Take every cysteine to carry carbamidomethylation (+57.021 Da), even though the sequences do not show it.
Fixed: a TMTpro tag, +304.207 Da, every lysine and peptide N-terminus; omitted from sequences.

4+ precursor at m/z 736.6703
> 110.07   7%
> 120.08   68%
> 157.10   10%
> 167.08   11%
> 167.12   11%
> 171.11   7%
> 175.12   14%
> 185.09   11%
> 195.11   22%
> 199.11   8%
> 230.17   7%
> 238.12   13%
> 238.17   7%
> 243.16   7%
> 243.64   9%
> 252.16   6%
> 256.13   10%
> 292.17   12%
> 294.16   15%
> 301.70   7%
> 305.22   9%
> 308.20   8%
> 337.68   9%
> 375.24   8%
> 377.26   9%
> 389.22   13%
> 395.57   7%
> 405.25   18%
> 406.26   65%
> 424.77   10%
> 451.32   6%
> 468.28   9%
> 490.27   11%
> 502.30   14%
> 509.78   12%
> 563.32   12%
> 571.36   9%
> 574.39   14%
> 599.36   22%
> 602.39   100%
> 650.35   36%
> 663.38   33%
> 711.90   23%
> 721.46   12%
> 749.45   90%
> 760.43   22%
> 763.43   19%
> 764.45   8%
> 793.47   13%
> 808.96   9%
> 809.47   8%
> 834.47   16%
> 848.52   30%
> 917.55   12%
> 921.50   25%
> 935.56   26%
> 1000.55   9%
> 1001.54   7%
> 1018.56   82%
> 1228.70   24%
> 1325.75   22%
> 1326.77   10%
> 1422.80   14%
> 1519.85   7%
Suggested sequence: TPVFVSPTPPPPPPPLPSALSTSSLR (confidence 0.99)
Modifications: only the fixed ones
Theoretical neutral mass: 2942.6442 Da
Error: +2.7 ppm
Matched intensity: 86%
Bonds covered: 18 of 25
Order not shown by the fragments: P2-V3, P7-P10, P15-L16, T22-S23, S24-L25
Peak labels:
175.12,y1
375.24,y3
563.32,y5
650.35,y6
763.43,y7
834.47,y8
921.50,y9
1018.56,y10
509.78,y10^2
1228.70,y12
1325.75,y13
663.38,y13^2
1422.80,y14
711.90,y14^2
1519.85,y15
760.43,y15^2
808.96,y16^2
406.26,b1
602.39,b3
749.45,b4
848.52,b5
935.56,b6
1000.55,y10-18
1001.54,y10-17
917.55,b6-18
574.39,a3
721.46,a4
157.10,internal SP-28
167.08,internal SP-18
167.12,internal PP-28
171.11,internal PT-28
185.09,internal SP
195.11,internal PP
199.11,internal PT
238.12,internal PSA-18
256.13,internal PSA
292.17,internal PPP
308.20,internal PPL
389.22,internal PPPP
405.25,internal PPPL
490.27,internal PTPPP
502.30,internal PPPPL
599.36,internal PPPPPL
120.08,immonium F
305.22,cleaved tag

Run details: Species sampled: Mus musculus. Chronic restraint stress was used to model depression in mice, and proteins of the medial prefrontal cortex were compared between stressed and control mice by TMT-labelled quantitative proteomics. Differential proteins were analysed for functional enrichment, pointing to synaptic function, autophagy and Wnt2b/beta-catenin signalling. Sample details: material: medial prefrontal cortex. The peptides result from digestion with trypsin. The instrument in this experiment was Orbitrap Fusion Lumos.